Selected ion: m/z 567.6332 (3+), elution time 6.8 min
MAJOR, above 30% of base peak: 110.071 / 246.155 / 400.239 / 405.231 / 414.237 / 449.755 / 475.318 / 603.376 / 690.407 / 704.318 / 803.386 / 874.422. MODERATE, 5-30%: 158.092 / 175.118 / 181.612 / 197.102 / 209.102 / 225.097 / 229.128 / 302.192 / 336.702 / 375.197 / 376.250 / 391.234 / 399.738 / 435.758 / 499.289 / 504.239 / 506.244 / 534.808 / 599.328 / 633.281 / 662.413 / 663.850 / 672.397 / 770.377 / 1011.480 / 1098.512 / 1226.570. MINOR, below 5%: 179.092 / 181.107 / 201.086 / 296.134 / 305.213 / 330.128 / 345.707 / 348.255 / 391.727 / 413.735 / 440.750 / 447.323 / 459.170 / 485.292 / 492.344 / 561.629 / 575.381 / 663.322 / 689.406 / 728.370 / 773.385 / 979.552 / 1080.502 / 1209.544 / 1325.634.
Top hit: [TMTpro]-AVQSHAVAEEEAR (confidence 99%)
Mods: a TMTpro tag on the N-terminus
Error: -2.1 ppm
Bonds covered: 12 of 12
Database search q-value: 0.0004
Source protein: MICOS complex subunit MIC60 (IMMT, Q16891)
Location: 552-564
Measured neutral mass: 1699.878 Da
Residues the ladder does not order: none
Ion assignments: 874.422 (y8); 803.386 (y7); 690.407 (b4); 704.318 (y6); 414.237 (b5++); 449.755 (b6++); 110.071 (imm H); 603.376 (b3); 475.318 (b2); 246.155 (y2); 405.231 (b5-H2O++); 376.250 (b1); 672.397 (b4-H2O); 1098.512 (y10); 499.289 (b7++); 175.118 (y1); 633.281 (y5); 504.239 (y4); 1011.480 (y9); 197.102 (int(SH-CO)); 506.244 (y9++); 375.197 (y3); 1226.570 (y11); 662.413 (a4); 534.808 (b8++); 209.102 (int(HA)); 599.328 (b9++); 229.128 (y2-NH3); 225.097 (int(SH)); 158.092 (y1-NH3); 663.850 (b10++); 728.370 (b11++); 561.629 (parent-H2O+++); 330.128 (int(AEE)); 296.134 (int(SHA)); 447.323 (a2); 575.381 (a3); 663.322 (y12++); 348.255 (a1); 305.213 (cleaved tag); 440.750 (b6-H2O++); 1209.544 (y11-NH3); 1080.502 (y10-H2O); 1325.634 (y12); 201.086 (int(AE)); 181.107 (int(HA-CO)); 459.170 (int(AEEE)); 979.552 (b7-H2O)

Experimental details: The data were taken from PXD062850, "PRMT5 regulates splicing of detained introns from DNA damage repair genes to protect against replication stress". Sample species: Homo sapiens. Experimental condition: material: Merkel cell carcinoma cells. The peptides result from digestion with trypsin. MS instrument: Orbitrap Eclipse | fragmentation: HCD.